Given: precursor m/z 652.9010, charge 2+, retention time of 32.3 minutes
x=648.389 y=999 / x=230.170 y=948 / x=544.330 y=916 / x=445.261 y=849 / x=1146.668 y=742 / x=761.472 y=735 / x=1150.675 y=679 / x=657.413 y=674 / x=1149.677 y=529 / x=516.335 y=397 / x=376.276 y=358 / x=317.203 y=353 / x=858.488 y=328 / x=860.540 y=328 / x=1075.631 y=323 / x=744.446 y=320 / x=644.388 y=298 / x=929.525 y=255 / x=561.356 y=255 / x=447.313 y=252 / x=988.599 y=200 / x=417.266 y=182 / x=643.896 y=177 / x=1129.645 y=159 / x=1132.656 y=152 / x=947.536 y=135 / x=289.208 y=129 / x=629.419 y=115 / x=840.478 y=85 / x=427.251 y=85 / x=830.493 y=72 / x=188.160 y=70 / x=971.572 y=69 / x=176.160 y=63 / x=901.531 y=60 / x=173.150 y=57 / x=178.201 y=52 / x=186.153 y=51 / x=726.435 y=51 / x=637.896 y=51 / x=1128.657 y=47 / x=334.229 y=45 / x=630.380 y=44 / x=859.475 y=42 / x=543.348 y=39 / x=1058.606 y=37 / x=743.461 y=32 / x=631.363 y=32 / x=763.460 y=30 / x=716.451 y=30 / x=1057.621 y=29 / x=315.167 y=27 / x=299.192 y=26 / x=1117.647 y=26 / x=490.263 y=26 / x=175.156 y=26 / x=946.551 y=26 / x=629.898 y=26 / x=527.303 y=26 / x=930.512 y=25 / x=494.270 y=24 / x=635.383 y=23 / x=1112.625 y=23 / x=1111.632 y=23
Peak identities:
  230.170 whole tag
  289.208 a1
  315.167 int ISN
  317.203 b1
  376.276 y1
  417.266 a2
  427.251 b2-H2O
  445.261 b2
  447.313 y2
  516.335 a3
  527.303 b3-NH3
  543.348 y3-H2O
  544.330 b3
  561.356 y3
  629.419 a4
  630.380 y4-H2O
  631.363 y4-NH3
  643.896 prec-H2O(2+)
  644.388 prec-NH3(2+)
  648.389 y4
  657.413 b4
  716.451 a5
  726.435 b5-H2O
  743.461 y5-H2O
  744.446 b5
  761.472 y5
  830.493 a6
  840.478 b6-H2O
  858.488 b6
  860.540 y6
  901.531 a7
  929.525 b7
  971.572 y7-NH3
  988.599 y7
Assignment: [TMT6plex]-SQVISNAK[TMT6plex]
How sure: high, 99%
Share of listed intensity explained: 73%
Backbone bonds with an ion: 7 of 7
Source protein: Heat shock 70 kDa protein 4 (Hspa4, Q61316)
Location: 54-61
Residues whose order the peaks leave open: none

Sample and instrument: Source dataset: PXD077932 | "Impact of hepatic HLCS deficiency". Sample source (organism): Mus musculus. Recorded for this sample: run type: fraction series; material: liver; genotype: Hlcs floxed; time: 24 h fasted; tmt mix: eGFP-injected control and iCre-injected Hlcs liver knockout; fraction: 6. Protease: trypsin. Acquired on Orbitrap Fusion Lumos with HCD.